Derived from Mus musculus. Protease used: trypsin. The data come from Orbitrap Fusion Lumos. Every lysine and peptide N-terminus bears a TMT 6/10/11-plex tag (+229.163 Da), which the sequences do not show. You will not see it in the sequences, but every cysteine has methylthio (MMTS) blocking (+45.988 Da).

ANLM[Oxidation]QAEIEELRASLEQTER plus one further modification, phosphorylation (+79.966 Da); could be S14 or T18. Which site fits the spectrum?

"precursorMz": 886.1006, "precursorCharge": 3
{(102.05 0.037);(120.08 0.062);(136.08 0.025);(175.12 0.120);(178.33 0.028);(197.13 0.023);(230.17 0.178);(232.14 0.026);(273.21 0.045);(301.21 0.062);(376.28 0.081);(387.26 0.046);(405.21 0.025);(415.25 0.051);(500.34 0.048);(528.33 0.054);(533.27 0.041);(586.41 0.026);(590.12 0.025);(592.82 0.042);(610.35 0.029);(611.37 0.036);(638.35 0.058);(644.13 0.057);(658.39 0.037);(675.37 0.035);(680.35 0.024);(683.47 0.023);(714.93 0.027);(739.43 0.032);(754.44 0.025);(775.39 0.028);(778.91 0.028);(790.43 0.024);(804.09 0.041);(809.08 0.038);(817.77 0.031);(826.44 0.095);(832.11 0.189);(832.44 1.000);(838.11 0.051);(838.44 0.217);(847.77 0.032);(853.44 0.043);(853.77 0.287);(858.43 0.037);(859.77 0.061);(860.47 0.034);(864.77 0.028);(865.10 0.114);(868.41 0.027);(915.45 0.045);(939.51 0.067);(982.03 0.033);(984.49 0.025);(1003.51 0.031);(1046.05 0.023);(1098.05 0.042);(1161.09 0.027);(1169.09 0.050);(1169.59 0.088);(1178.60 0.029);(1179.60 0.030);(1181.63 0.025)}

Judged by y3+ at 405.21, y4+ at 533.27 and y6+ at 775.39, the fit is to S14 and not to T18. The position is S14, as in ANLM[Oxidation]QAEIEELRAS[Phospho]LEQTER.

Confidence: secure
Labelled peaks:
y1+ +R	175.12
y3+ +TE	405.21
y4+ +Q	533.27
y6+ +LE	775.39
b1+ +A	301.21
b2+ +N	415.25
b3+ +L	528.33
b4+ +M[Oxidation]	675.37
b7+ +QAE	1003.51
y8-H3PO4+	915.45
y10-H3PO4++	592.82
b4-CH4SO+	611.37
b5-CH4SO+	739.43
b7-CH4SO+	939.51
b9-CH4SO+	1181.63
a1+	273.21
a2+	387.26
a3+	500.34
precursor-H3PO4+++	853.44
precursor-CH4SO+++	864.77
E immonium	102.05
cleaved tag	230.17